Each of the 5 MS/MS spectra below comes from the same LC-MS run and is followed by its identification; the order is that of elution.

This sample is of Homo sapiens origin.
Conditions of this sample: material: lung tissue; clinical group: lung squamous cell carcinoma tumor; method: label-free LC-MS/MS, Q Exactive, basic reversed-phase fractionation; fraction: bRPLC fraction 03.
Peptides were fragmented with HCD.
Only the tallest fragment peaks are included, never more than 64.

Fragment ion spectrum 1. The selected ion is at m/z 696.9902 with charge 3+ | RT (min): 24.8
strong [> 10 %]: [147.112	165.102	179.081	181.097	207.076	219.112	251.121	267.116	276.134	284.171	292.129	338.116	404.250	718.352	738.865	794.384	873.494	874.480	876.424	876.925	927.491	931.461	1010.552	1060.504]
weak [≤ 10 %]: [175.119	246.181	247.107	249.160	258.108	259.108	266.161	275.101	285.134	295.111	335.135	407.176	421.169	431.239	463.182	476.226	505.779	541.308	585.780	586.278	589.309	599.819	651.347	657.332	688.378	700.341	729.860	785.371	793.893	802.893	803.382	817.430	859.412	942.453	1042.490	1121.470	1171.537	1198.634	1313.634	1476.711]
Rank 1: (+43.01)-YMFQYDSTHGKFHGTVK
Confidence: confident
Calculated mass: 2087.9523 Da | Precursor error: -1.7 ppm | Backbone bonds with an ion: 13 of 16 | Source protein: Glyceraldehyde-3-phosphate dehydrogenase (GAPDH, P04406) | Position in protein: 45-61 | Protein's organism: Homo sapiens | Stretches of unproven order: S7-T8, G10-K11, G14-T15
Annotation: y1 147.112 | y2 246.181 | y4 404.250 | y5 541.308 | y6 688.378 | y8 873.494 | y9 1010.552 | y9++ 505.779 | y11 1198.634 | y11++ 599.819 | y12++ 657.332 | y13 1476.711 | y13++ 738.865 | y14++ 802.893 | y15++ 876.424 | b1 207.076 | b2 338.116 | y13-H2O++ 729.860 | y14-H2O++ 793.893 | y14-NH3++ 794.384 | a1 179.081 | FQ internal 276.134 | FH internal 285.134 | QY internal 292.129 | MFQ internal 407.176 | y15++ iso1 876.925

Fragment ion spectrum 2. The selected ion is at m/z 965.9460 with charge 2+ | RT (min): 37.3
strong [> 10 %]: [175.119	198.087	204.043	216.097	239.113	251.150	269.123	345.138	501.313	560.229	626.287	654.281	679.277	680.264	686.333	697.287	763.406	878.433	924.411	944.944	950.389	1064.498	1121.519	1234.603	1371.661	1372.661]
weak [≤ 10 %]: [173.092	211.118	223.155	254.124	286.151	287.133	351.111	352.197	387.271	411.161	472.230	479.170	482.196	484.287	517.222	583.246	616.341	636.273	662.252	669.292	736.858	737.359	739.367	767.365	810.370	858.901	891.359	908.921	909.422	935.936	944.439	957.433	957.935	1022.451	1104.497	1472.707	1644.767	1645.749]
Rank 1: (+43.01)-ATAGDTHLGGEDFDNRLV
Confidence: confident
Calculated mass: 1929.8817 Da | Precursor error: -2.2 ppm | Backbone bonds with an ion: 14 of 17 | Stretches of unproven order: G4-D5, R16-V18
Annotation: y3 387.271 | y4 501.313 | y5 616.341 | y6 763.406 | y7 878.433 | y9 1064.498 | y10 1121.519 | y11 1234.603 | y12 1371.661 | y12++ 686.333 | y13 1472.707 | y13++ 736.858 | y15 1644.767 | y17++ 908.921 | b2 216.097 | b3 287.133 | b6 560.229 | b7 697.287 | b8 810.370 | b10 924.411 | y4-NH3 484.287 | y10-NH3 1104.497 | b2-H2O 198.087 | b3-H2O 269.123 | b7-H2O 679.277 | a7 669.292 | precursor-NH3++ 957.433 | TA internal 173.092 | TH-CO internal 211.118 | HL-CO internal 223.155 | TH internal 239.113 | HL internal 251.150 | TAGD internal 345.138 | THL internal 352.197 | GDTH internal 411.161 | y13++ iso1 737.359 | y17++ iso1 909.422 | precursor-NH3++ iso1 957.935 | y12 iso1 1372.661

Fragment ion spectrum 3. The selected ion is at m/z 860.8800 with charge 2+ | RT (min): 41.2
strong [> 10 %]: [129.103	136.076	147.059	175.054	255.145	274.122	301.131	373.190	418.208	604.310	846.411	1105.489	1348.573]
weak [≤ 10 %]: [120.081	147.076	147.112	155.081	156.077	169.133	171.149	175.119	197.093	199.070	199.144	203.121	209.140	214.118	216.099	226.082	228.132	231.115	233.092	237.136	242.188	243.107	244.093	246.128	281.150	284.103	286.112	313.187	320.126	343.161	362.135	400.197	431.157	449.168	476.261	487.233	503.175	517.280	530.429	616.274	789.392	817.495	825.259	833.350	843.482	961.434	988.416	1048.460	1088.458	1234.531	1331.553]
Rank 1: (+43.01)-MVVNEGSDGGQSVYHV
Confidence: confident
Calculated mass: 1719.7522 Da | Precursor error: -4.0 ppm | Backbone bonds with an ion: 13 of 15 | Source protein: Adenosine 5'-monophosphoramidase HINT1 (HINT1, P49773) | Position in protein: 96-111 | Protein's organism: Homo sapiens | Stretches of unproven order: G10-Q11, H15-V16
Annotation: y2 255.145 | y3 418.208 | y4 517.280 | y5 604.310 | y7 789.392 | y8 846.411 | y9 961.434 | y10 1048.460 | y11 1105.489 | y12 1234.531 | y13 1348.573 | b1 175.054 | b2 274.122 | b3 373.190 | b4 487.233 | b5 616.274 | y2-H2O 237.136 | y3-H2O 400.197 | y11-NH3 1088.458 | y13-NH3 1331.553 | a1 147.059 | a2 246.128 | VV-CO internal 171.149 | VV internal 199.144 | VN internal 214.118 | QS internal 216.099 | NE-H2O internal 226.082 | GGQ internal 243.107 | NE internal 244.093 | YH internal 301.131 | VVN internal 313.187 | VNE internal 343.161 | imm. Y 136.076

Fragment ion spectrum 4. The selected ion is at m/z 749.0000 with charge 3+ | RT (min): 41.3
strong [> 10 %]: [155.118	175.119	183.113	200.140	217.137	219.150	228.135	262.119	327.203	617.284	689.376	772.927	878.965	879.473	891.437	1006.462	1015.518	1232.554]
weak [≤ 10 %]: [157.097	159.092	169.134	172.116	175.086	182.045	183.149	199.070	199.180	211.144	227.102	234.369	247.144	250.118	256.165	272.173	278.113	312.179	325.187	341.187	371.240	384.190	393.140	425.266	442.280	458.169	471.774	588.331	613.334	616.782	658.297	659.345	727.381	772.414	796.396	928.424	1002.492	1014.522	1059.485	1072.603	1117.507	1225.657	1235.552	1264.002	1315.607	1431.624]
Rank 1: NIVFNYDM(+15.99)PEDSDTYLHR
Confidence: confident
Calculated mass: 2243.9793 Da | Precursor error: -0.5 ppm | Backbone bonds with an ion: 10 of 17 | Source protein: ATP-dependent RNA helicase DDX39A (DDX39A, O00148) | Position in protein: 356-373 | Protein's organism: Homo sapiens | Stretches of unproven order: N1-I2, F4-M8, P9-E10, S12-D13
Annotation: y1 175.119 | y2 312.179 | y3 425.266 | y4 588.331 | y5 689.376 | y7 891.437 | y8 1006.462 | y10 1232.554 | y10++ 616.782 | b2 228.135 | b3 327.203 | y9-H2O 1117.507 | a2 200.140 | VF-CO internal 219.150 | PE internal 227.102 | VF internal 247.144 | NY-CO internal 250.118 | FN internal 262.119 | NY internal 278.113 | NYD internal 393.140

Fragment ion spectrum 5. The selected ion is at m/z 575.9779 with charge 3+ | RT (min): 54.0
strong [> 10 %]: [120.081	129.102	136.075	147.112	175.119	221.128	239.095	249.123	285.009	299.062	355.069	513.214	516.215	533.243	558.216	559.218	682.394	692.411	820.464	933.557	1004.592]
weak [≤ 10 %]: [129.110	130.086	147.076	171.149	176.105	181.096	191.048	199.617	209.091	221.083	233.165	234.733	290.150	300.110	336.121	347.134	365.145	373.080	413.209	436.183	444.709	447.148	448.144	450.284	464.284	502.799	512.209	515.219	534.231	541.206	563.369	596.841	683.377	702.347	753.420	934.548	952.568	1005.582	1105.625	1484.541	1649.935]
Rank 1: TFIGN(+0.98)STAIQELFKR
Confidence: confident
Calculated mass: 1724.9097 Da | Precursor error: +1.2 ppm | Backbone bonds with an ion: 10 of 14 | Stretches of unproven order: T1-F2, I3-N5, F13-K14
Annotation: y1 175.119 | y3 450.284 | y4 563.369 | y5 692.411 | y6 820.464 | y7 933.557 | y8 1004.592 | y8++ 502.799 | y9 1105.625 | y10++ 596.841 | b2 249.123 | a2 221.128 | imm. F 120.081